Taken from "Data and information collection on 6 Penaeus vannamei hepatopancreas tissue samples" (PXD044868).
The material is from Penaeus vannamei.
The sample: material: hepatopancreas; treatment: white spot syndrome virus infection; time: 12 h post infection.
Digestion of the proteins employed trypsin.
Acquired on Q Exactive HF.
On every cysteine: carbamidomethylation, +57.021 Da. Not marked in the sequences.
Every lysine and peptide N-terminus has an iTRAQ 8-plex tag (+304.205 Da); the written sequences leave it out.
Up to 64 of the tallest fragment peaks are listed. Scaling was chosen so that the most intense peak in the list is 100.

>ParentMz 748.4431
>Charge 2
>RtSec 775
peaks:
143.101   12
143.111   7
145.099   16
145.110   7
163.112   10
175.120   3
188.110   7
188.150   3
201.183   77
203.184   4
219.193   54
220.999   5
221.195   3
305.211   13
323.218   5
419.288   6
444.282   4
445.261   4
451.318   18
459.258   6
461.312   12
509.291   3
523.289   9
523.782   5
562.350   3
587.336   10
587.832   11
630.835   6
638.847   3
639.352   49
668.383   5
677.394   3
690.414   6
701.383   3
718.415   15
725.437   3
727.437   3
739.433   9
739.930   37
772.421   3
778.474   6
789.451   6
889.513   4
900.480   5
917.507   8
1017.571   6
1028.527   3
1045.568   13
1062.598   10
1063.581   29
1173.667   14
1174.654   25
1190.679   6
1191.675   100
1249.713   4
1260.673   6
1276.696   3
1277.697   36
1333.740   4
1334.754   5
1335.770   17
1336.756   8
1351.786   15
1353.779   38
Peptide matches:
1. RQEAQQK - 0.98
Modifications: only the fixed ones | Elemental formula: C49[13C]14H110N20[15N]2O19 | Calculated monoisotopic mass: 1494.8728 Da | Precursor mass error: -0.8 ppm | Bonds covered: 5 of 6 | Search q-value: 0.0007 | Order not shown by the fragments: Q2-E3
Annotation: whole tag at 305.211, y1 at 451.318, b5^2+ at 459.258, b1 at 461.312, b6^2+ at 523.289, y2-17 at 562.350, a3 at 690.414, b3-17 at 701.383, b3 at 718.415, prec-18^2+ at 739.433, prec-17^2+ at 739.930, b4-17 at 772.421, y4 at 778.474, b4 at 789.451, a5 at 889.513, b5-17 at 900.480, b5 at 917.507, a6 at 1017.571, b6 at 1045.568